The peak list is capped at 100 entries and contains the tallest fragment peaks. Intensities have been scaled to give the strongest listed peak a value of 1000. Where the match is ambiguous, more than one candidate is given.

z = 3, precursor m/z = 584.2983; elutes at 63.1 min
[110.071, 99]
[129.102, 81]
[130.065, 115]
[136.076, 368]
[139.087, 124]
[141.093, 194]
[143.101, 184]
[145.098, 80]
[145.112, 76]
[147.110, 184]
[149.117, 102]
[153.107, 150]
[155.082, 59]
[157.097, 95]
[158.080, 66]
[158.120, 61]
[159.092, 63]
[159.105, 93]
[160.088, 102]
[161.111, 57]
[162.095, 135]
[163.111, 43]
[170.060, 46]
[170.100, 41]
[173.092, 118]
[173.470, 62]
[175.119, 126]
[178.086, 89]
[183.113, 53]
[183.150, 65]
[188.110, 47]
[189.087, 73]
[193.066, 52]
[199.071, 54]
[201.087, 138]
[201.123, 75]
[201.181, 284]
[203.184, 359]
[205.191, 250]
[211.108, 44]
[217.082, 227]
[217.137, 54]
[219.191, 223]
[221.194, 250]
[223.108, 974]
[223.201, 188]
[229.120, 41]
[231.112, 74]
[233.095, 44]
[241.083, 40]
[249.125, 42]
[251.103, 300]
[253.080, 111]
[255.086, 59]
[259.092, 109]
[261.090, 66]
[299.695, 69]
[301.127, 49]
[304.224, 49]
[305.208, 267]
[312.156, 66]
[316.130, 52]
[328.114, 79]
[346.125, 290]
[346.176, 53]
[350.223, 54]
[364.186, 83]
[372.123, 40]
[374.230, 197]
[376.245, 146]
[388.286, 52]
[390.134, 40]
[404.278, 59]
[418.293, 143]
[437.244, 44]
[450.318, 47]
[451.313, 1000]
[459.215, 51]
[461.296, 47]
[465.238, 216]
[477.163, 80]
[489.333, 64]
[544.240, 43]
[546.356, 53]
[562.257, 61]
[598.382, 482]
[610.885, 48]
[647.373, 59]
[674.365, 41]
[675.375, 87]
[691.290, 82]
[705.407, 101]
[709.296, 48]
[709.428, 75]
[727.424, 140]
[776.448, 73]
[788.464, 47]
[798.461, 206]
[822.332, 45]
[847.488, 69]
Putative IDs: {"SYLSEEMIAEFK[iTRAQ8plex]": "near certain"}
Mods: an iTRAQ 8-plex tag on K12; Chemical formula: C72[13C]7H123N16[15N]O25S; Error: -4.1 ppm; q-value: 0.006; Measured neutral mass: 1749.873 Da; Order taken from the database: S1-Y2, S4-E6, M7-I8
Peak labels: [(136.08, "immonium Y"), (223.11, "a2"), (233.10, "b2-H2O"), (251.10, "b2"), (299.70, "y2^2"), (346.18, "b3-H2O"), (364.19, "b3"), (451.31, "y1"), (477.16, "int(SEEM)"), (562.26, "b5-H2O"), (598.38, "y2"), (691.29, "b6-H2O"), (709.30, "b6"), (727.42, "y3"), (798.46, "y4"), (822.33, "b7-H2O")]

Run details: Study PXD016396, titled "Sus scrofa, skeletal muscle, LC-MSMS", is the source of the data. Taxon: Sus scrofa domesticus. Recorded for this sample: run type: fraction series; strain: Duroc x Landrace x Large White crossbred; material: longissimus dorsi skeletal muscle; multiplexed diets: control (1.31% lysine), lysine deficiency (0.83% lysine), lysine rescue, pooled reference; fraction: 12. Proteolysis was carried out with trypsin. Spectra were recorded on Orbitrap Fusion using HCD fragmentation.